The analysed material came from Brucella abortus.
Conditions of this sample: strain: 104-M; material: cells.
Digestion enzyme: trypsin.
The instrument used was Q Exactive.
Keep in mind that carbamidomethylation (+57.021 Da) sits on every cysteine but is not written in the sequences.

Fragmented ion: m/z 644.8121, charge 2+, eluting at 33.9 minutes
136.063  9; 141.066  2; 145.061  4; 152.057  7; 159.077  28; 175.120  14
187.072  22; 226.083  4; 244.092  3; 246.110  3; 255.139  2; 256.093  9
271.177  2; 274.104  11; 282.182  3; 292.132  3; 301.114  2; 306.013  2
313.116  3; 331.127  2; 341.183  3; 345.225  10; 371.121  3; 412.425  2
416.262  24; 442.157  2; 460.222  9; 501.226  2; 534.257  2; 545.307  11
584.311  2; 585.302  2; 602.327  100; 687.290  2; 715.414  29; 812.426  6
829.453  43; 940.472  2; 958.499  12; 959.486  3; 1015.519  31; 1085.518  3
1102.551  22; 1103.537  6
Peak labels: 175.120 [y(1) +R], 345.225 [y(3) +GL], 416.262 [y(4) +A], 545.307 [y(5) +E], 602.327 [y(6) +G], 715.414 [y(7) +L], 829.453 [y(8) +N], 958.499 [y(9) +E], 1015.519 [y(10) +G], 1102.551 [y(11) +S], 187.072 [b(2) +DA], 274.104 [b(3) +S], 331.127 [b(4) +G], 687.290 [b(7) +ENL], 271.177 [y(2)-NH3], 584.311 [y(6)-H2O], 585.302 [y(6)-NH3], 812.426 [y(8)-NH3], 1085.518 [y(11)-NH3], 256.093 [b(3)-H2O], 313.116 [b(4)-H2O], 442.157 [b(5)-H2O], 159.077 [a(2)], 246.110 [a(3)], 145.061 [SG internal], 226.083 [EN-H2O internal], 244.092 [EN internal], 301.114 [GEN internal]
Possible sequences:
- DASGENLGEAGLR	confident, 99%
Formula: C51H85N17O22; Calculated mass: 1287.6055 Da; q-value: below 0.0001; Protein: Hydrogenobyrinate a,c-diamide synthase (cobB, Q57CK2); Location: 405-417